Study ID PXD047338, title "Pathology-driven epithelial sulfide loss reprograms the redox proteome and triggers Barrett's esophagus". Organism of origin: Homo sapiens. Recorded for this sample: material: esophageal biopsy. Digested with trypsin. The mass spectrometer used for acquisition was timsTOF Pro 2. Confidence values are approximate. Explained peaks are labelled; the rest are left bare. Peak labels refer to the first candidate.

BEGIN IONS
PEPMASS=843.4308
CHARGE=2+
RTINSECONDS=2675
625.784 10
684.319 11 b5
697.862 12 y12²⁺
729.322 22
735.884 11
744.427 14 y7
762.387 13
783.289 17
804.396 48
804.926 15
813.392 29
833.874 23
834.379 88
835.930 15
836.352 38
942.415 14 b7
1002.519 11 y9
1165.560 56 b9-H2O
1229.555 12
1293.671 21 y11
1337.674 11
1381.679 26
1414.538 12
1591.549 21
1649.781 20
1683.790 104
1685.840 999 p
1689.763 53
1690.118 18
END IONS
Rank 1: YQTKYEELQVTAGR (90%)
PTMs: none; Formula: C74H116N20O25; Precursor mass error: +3.0 ppm; Bond coverage: 4 of 13; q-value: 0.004; Neutral mass: 1684.847 Da; Termini: one end was not made by the enzyme; Order not fixed by the main ion series: Y1-Q2, K4-Y5, L8-R14